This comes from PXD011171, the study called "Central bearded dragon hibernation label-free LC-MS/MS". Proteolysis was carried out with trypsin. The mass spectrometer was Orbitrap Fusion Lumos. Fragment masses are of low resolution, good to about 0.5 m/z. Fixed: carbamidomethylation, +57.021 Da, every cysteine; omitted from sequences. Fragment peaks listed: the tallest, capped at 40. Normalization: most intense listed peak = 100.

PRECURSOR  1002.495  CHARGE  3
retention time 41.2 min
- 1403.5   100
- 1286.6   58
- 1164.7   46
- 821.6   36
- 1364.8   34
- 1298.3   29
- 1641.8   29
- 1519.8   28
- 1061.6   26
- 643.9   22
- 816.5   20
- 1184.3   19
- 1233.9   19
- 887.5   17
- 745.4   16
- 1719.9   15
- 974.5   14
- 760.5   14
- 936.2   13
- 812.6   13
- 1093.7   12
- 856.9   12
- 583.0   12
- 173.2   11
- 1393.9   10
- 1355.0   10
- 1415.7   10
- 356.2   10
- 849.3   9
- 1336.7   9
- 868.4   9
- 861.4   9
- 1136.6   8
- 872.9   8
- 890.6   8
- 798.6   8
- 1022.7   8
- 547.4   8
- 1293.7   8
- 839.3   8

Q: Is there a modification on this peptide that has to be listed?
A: No reportable modification.

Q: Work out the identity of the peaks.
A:
- 745.4: y7
- 816.5: y8 +A
- 887.5: y9 +A
- 974.5: y10 +S
- 1061.6: y11 +S
- 1286.6: y13 +PQ
- 643.9: y13^2
- 1415.7: y14 +E
- 1641.8: y16 +PE
- 821.6: y16^2
- 856.9: y17^2 +A
- 1184.3: y23^2
- 1233.9: y24^2 +V
- 1298.3: y25^2 +E
- 1355.0: y26^2 +I
- 1403.5: y27^2 +P
- 936.2: y27^3
- 1293.7: b12
- 1364.8: b13 +A
- 1719.9: b16 +PEE
- 798.6: y8-H2O
- 812.6: y16-H2O^2
- 173.2: a2
- 1336.7: a13

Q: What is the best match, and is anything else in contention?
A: TVPIEVNQRGQAAPEEPQSSAAAENRAQG - 99%

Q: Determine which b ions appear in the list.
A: b12, b13 and b16.